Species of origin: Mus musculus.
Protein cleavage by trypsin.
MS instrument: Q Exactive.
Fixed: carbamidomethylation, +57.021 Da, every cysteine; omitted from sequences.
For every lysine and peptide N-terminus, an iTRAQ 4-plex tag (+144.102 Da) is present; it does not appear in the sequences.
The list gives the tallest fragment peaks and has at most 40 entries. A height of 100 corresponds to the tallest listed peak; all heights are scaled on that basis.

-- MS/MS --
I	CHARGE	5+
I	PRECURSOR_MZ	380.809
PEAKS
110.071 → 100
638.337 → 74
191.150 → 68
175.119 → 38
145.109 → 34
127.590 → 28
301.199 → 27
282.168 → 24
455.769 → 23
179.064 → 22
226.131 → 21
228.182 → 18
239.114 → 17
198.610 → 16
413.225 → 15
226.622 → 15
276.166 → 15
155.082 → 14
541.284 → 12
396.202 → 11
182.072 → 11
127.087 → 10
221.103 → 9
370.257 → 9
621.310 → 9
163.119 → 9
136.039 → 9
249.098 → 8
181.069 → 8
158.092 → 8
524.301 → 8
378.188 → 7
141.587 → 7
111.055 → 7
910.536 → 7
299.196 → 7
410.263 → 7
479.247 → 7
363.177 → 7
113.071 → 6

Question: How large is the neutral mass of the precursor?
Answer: In daltons, 1899.009, from (m/z − 1.00728) × 5.

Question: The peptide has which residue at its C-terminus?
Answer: R (arginine).

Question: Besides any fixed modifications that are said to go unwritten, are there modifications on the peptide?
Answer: No, none.

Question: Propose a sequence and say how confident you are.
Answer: {"HNTPGTTHKPQHTR": 0.99}

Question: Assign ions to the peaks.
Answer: imm. H (110.071), int PG-CO (127.087), b(1)++ (141.587), cleaved tag (145.109), int PG (155.082), y(1)-NH3 (158.092), y(1) (175.119), b(2)++ (198.610), int TH-H2O (221.103), int TH (239.114), y(2) (276.166), b(1) (282.168), int PQH (363.177), int KP (370.257), y(3)-NH3 (396.202), int HK (410.263), y(3) (413.225), y(6)++ (455.769), b(3)-H2O (479.247), y(7)++ (524.301), y(4) (541.284), y(5)-NH3 (621.310), y(5) (638.337), y(6) (910.536)

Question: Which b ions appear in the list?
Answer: b1 and b2.

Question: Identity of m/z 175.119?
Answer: It is y(1) at m/z 175.119: the last residue (R), charge 1+.